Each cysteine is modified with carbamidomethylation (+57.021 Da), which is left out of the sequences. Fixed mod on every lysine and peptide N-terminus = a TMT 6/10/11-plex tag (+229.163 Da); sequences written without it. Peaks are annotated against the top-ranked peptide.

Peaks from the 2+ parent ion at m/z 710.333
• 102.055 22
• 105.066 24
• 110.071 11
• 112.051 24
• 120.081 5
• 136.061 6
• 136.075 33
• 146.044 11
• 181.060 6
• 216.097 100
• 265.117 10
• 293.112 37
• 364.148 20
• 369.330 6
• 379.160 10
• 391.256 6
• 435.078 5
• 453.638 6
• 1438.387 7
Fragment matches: no ion series assigned
Possible sequences: unknown

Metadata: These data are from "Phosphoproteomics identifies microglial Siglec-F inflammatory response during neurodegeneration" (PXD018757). Sample from Mus musculus. Sample conditions: method: TMT labelled, phosphopeptide enrichment, LC-MS/MS; extract: phosphotyrosine enrichment. Enzyme used for proteolysis: trypsin. Fragmentation was carried out by HCD.